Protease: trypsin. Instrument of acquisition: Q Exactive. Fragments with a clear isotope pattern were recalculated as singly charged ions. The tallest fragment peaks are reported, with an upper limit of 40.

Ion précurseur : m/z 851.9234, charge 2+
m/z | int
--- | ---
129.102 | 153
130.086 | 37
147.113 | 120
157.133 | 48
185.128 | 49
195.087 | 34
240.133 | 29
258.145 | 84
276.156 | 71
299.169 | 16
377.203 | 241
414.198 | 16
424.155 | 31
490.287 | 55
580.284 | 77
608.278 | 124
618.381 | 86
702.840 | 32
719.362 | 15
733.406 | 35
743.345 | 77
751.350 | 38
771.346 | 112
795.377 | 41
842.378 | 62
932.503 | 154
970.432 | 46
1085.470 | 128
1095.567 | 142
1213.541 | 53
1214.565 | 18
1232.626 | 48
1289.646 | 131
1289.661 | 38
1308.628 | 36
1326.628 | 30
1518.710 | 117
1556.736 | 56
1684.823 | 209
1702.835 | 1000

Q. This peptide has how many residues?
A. A total of 15 residues.

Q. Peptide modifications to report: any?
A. Negative.

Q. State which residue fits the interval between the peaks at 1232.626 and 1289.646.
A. The gap amounts to 57.020; the matching residue is glycine (G) at residue mass 57.021.

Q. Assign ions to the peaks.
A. 129.10 (y1-H2O+) | 130.09 (y1-NH3+) | 147.11 (y1+) | 157.13 (a2+) | 185.13 (b2+) | 195.09 (internal-GH) | 258.15 (y2-H2O+) | 276.16 (y2+) | 299.17 (b3+) | 377.20 (y3+) | 414.20 (b4+) | 424.16 (internal-NDGH) | 490.29 (y4+) | 580.28 (a6+) | 608.28 (b6+) | 618.38 (y5+) | 702.84 (y12++) | 733.41 (y6+) | 743.35 (a7+) | 751.35 (y13-NH3++) | 771.35 (b7+) | 795.38 (y14++) | 842.38 (b8+) | 932.50 (y8+) | 970.43 (b9+) | 1085.47 (b10+) | 1095.57 (y9+) | 1232.63 (y10+) | 1289.65 (y11+) | 1308.63 (b12-H2O+) | 1326.63 (b12+) | 1518.71 (y13+) | 1556.74 (b14+) | 1702.84 (precursor+)

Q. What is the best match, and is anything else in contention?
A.
1) LANDGHYAQDKITEK, probability 99%

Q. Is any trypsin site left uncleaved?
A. The count is 1, after K11.

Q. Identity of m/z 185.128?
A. You are looking at b2+ at m/z 185.128, which corresponds to the first 2 residues (LA), charge 1+.

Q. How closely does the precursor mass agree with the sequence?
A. Taking 851.9234 as the calculated m/z, the error equals 0.0 ppm.

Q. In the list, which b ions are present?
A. b2, b3, b4, b6, b7, b8, b9, b10, b12 and b14.